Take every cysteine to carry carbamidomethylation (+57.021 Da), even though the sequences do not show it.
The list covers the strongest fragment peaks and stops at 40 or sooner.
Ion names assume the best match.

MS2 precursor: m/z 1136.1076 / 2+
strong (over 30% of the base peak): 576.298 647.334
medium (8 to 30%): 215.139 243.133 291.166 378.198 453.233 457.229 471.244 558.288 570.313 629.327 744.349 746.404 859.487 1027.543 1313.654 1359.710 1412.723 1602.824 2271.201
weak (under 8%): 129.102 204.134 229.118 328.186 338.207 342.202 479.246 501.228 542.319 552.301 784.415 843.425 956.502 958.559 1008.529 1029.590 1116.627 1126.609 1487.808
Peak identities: y2 = 204.13 | y3 = 291.17 | y4 = 378.20 | y5 = 479.25 | y6 = 576.30 | y7 = 647.33 | y8 = 746.40 | y9 = 859.49 | y10 = 958.56 | y11 = 1029.59 | y12 = 1116.63 | y14 = 1359.71 | y15 = 1487.81 | y16 = 1602.82 | b2 = 243.13 | b4 = 471.24 | b5 = 570.31 | b12 = 1313.65 | b13 = 1412.72 | y1-18 = 129.10 | y6-18 = 558.29 | y7-18 = 629.33 | b3-18 = 338.21 | b4-18 = 453.23 | b5-18 = 552.30 | b9-18 = 1008.53 | a2 = 215.14 | a5 = 542.32 | precursor = 2271.20 | internal LD = 229.12 | internal LDV = 328.19 | internal LLD = 342.20
Candidate peptides:
1) ELLDVVDKNESAVIVAPTSSGK, probability 99%
Precursor mass error: +0.0 ppm
Share of listed intensity explained: 89%
Cleavages seen: 17 of 21
Stretches of unproven order: E1-L2, L3-D4, N9-E10, G21-K22

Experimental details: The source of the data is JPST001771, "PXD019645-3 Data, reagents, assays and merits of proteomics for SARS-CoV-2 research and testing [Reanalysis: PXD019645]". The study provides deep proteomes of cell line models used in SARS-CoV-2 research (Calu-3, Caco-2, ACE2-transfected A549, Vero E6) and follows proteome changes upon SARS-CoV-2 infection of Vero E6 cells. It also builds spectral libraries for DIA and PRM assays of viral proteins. Conditions of this sample: material: cells. Digested with trypsin. Which instrument? Orbitrap Fusion Lumos.